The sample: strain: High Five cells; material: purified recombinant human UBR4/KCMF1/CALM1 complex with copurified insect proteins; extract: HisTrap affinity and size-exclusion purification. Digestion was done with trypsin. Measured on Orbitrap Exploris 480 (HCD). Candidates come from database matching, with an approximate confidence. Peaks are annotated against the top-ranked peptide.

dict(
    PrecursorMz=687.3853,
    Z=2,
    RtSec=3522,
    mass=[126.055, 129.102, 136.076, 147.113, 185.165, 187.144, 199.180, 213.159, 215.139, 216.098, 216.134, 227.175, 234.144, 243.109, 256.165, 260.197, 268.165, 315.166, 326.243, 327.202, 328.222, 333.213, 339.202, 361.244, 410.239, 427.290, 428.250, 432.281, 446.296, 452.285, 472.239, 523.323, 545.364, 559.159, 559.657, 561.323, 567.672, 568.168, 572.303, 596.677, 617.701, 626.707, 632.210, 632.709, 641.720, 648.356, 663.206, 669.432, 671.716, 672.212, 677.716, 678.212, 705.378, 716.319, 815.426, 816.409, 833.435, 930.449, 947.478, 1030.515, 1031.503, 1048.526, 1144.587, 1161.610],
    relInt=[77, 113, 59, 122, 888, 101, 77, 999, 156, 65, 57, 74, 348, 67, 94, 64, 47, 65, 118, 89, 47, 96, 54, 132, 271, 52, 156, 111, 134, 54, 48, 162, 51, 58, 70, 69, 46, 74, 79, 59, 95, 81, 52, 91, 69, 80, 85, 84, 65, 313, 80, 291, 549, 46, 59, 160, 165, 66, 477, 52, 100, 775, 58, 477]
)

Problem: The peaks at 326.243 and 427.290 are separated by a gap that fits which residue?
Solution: The gap comes to 101.047. The residue that fits is threonine (T), residue mass 101.048.

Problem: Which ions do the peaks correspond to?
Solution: y1 +K 147.113 | y2 +S 234.144 | y3 +V 333.213 | y4 +L 446.296 | y5 +D 561.323 | y6 +S 648.356 | y7 +G 705.378 | y8 +Q 833.435 | y9 +N 947.478 | y10 +T 1048.526 | y11 +L 1161.610 | b2 +VL 213.159 | b3 +L 326.243 | b4 +T 427.290 | y1-H2O 129.102 | y2-H2O 216.134 | y8-H2O 815.426 | y8-NH3 816.409 | y9-NH3 930.449 | y10-H2O 1030.515 | y10-NH3 1031.503 | y11-NH3 1144.587 | y11-H2O++ 572.303 | b5-H2O 523.323 | a2 185.165 | int. LT-CO 187.144 | int. LL-CO 199.180 | int. LT 215.139 | int. TN 216.098 | int. LL 227.175 | int. NQ 243.109 | int. LLT 328.222

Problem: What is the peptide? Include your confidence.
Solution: VLLTNQGSDLVSK, secure